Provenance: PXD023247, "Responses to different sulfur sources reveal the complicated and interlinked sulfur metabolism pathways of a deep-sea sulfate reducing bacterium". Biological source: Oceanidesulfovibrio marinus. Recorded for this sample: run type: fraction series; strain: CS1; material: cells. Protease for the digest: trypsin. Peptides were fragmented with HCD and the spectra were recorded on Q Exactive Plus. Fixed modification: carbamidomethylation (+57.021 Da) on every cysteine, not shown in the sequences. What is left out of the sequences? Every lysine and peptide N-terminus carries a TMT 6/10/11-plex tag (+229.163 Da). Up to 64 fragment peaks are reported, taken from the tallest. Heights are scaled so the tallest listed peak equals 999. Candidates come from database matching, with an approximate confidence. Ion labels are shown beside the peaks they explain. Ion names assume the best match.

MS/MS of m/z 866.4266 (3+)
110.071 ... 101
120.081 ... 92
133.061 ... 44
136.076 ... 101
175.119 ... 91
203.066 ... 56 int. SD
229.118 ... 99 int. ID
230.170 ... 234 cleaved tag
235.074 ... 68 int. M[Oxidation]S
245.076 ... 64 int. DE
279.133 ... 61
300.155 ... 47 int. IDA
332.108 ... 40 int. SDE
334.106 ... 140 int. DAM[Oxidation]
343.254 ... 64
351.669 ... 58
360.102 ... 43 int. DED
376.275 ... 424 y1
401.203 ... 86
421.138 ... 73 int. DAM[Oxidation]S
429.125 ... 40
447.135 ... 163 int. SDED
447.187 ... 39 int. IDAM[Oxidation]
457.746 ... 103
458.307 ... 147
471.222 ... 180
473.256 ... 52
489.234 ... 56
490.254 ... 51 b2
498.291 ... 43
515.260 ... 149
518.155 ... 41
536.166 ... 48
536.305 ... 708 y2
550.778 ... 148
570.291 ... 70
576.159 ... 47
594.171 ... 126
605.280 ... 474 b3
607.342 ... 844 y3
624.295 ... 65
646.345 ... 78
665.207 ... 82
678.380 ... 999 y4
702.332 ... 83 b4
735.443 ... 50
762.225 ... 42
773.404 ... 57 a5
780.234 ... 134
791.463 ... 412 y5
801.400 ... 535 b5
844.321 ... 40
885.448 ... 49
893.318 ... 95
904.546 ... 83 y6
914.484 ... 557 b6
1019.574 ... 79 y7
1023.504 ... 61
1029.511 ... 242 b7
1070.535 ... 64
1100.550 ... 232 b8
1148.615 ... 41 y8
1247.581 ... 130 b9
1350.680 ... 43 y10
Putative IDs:
  EMDPVIDAM[Oxidation]SDEDLLAACK - almost certain
PTMs: oxidation on M9 | Formula: C103[13C]8H183N23[15N]2O39S3 | Calculated mass: 2596.2476 Da | Bond coverage: 16 of 18 | Source protein: DNA-directed RNA polymerase subunit beta (rpoB, A0ABX6NLD5) | Position in protein: 1172-1190 | Taxon: Oceanidesulfovibrio marinus | Measured neutral mass: 2596.258 Da | Residues whose order the peaks leave open: E1-M2, S10-D11